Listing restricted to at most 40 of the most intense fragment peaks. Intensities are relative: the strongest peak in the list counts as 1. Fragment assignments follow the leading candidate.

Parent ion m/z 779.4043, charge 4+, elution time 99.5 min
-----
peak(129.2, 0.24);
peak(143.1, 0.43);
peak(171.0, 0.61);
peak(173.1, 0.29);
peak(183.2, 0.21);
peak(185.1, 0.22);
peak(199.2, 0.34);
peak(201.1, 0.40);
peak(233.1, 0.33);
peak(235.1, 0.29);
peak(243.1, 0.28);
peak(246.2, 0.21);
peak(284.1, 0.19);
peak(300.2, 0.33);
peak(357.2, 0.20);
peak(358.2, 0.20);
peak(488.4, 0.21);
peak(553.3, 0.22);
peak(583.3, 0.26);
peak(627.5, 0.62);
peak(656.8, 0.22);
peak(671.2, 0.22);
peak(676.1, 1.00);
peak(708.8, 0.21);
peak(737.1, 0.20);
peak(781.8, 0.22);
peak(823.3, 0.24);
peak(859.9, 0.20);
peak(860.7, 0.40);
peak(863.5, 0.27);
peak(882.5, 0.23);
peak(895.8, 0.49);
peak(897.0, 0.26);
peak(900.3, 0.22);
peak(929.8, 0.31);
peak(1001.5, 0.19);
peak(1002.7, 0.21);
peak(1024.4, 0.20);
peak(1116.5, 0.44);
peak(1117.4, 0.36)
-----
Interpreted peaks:
ion	m/z
y12²⁺	676.1
y11²⁺	627.5
b2	171.0
y16²⁺	895.8
y10	1116.5
a2	143.1
y10 isotope	1117.4
b3	300.2
y23³⁺	863.5
y1-H2O	129.2
y4	488.4
y2	246.2
y3-H2O	357.2
y15²⁺	859.9
y9	1001.5
First choice: VAELDNQLTDLLAPRDPHDADDIVLEVK (very likely, 90%)
PTMs: none
Molecular formula: C135H220N36O48
Calculated mass: 3113.5881 Da
Precursor mass error: +0.0 ppm
Matched intensity: 48%
Bond coverage: 11 of 27
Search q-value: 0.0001
Source protein: Peptide chain release factor 1 (prfA, A0R214)
Protein positions: 87-114
Taxon: Mycolicibacterium smegmatis
Order not fixed by the main ion series: V1-A2, L4-D5, N6-L12, P14-D16, A20-V24, L25-E26, V27-K28

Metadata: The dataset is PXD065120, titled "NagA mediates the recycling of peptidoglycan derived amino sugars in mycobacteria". This sample is of Mycolicibacterium smegmatis origin. The sample: material: whole cells; medium: Middlebrook 7H9; time: mid-exponential phase (OD600 0.8); genotype: nagA deletion mutant. Proteolytic enzyme: trypsin. MS instrument: Orbitrap Fusion. Fragment tolerance: 0.5 m/z.